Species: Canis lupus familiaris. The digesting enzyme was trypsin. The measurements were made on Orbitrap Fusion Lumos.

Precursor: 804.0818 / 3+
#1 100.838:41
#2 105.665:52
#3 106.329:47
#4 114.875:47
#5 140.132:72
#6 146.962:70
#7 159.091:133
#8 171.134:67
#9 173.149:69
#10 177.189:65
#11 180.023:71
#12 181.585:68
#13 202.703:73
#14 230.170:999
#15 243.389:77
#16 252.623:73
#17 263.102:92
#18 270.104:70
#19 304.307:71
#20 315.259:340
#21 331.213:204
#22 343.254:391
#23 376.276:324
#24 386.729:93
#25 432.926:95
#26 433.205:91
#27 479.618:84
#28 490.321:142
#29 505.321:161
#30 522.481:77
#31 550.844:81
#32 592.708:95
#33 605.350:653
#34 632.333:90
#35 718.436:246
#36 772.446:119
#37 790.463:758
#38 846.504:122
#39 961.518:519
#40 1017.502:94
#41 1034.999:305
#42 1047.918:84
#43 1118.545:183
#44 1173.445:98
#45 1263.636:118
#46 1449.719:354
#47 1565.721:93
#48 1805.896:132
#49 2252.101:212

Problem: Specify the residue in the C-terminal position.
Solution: Residue: lysine (K).

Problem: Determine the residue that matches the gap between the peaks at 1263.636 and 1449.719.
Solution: The gap equals 186.083 and corresponds to tryptophan (W), which has a residue mass of 186.079.

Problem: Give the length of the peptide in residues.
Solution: 15 residues long.

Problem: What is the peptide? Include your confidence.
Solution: (+229.16)-IFDLQDWTQEDEREK(+229.16)
How sure: confident, 99%
Not ruled out: none found

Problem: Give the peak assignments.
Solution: 159.09 = imm. W, 230.17 = cleaved tag, 263.10 = internal FD, 315.26 = a1+, 331.21 = y3++, 343.25 = b1+, 376.28 = y1+, 386.73 = y4-H2O++, 490.32 = b2+, 505.32 = y2+, 605.35 = b3+, 718.44 = b4+, 772.45 = y4-H2O+, 790.46 = y4+, 846.50 = b5+, 961.52 = b6+, 1017.50 = y6-NH3+, 1263.64 = y8+, 1449.72 = y9+, 1805.90 = y12+

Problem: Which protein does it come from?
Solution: succinate--CoA ligase (ADP-forming) (A0A8C0PD99), residues 708 to 722; it is shared, with other genes numbering 3.